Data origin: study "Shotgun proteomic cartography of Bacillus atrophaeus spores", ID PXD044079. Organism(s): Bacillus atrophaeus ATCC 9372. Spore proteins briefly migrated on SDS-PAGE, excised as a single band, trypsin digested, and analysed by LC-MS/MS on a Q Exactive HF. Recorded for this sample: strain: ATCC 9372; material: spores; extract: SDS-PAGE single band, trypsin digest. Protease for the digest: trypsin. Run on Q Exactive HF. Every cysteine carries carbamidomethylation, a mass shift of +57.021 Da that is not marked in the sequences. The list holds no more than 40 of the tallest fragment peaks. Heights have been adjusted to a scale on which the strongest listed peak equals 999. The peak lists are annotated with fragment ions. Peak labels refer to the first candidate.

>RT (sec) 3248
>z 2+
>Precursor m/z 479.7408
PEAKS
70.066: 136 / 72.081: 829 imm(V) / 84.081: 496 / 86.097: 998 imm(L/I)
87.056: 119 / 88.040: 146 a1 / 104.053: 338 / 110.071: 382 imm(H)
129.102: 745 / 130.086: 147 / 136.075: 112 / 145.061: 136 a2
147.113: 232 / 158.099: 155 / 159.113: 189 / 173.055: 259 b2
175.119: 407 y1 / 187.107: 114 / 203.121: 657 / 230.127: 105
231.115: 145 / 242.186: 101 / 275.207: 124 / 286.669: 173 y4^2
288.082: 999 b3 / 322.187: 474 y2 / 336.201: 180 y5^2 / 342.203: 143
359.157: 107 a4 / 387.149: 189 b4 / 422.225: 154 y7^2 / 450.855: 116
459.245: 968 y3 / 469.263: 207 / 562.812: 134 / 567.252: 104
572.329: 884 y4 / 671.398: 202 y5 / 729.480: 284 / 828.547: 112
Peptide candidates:
- DGDVIHFR (confidence 0.99)
Mods: none
Elemental formula: C42H63N13O13
Calculated monoisotopic mass: 957.4668 Da
Share of listed intensity explained: 60%
From protein: Ribosome-binding ATPase YchF (ychF, A0ABN3ZF30)
Observed mass: 957.467 Da